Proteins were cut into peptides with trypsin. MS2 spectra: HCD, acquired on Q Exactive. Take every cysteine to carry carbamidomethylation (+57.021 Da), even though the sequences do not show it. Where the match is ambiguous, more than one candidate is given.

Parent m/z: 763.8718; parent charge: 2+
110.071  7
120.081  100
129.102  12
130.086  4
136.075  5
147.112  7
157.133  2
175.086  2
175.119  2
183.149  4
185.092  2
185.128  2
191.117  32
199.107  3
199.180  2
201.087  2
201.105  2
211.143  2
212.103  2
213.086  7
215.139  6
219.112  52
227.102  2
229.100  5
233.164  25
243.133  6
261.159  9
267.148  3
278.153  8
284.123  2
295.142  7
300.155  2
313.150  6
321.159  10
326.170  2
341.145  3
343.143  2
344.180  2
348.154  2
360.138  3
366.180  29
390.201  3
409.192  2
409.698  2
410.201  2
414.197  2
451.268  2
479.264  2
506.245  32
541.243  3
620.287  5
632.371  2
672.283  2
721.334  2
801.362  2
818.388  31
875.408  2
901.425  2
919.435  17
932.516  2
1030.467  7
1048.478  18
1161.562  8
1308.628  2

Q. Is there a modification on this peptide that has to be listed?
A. None to report.

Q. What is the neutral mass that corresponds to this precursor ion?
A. Neutral mass: 1525.729 Da; formula: (m/z − 1.00728) × 2.

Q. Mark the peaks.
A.
imm. F	120.08
y1-H2O	129.10
y1-NH3	130.09
y1	147.11
a2	191.12
TP internal	199.11
PM-CO internal	201.11
NP internal	212.10
IE-CO internal	215.14
b2	219.11
PM internal	229.10
FI-CO internal	233.16
IE internal	243.13
FI internal	261.16
FF-CO internal	267.15
y2	278.15
FF internal	295.14
TPT internal	300.16
PTN internal	313.15
IET-H2O internal	326.17
NPM internal	343.14
IET internal	344.18
PMM internal	360.14
b3	366.18
FIE internal	390.20
y3	409.19
y7++	409.70
PTNP internal	410.20
TPTN internal	414.20
a4	451.27
b4	479.26
y4	506.25
PTNPM internal	541.24
y5	620.29
PTNPMM internal	672.28
y6	721.33
y7-NH3	801.36
y7	818.39
y8-H2O	901.43
y8	919.44
y9-H2O	1030.47
y9	1048.48
y10	1161.56
y11	1308.63

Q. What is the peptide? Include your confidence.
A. AFFIETPTNPMMK (99%)

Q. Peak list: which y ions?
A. y1, y2, y3, y4, y5, y6, y7, y8, y9, y10 and y11.

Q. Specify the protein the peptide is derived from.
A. Cys/Met metabolism pyridoxal-phosphate-dependent protein (Cthe_2799, A3DJ69, Acetivibrio thermocellus), residues 146 to 158.

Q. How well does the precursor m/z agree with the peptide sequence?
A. Calculated m/z: 763.8727; error: -1.2 ppm.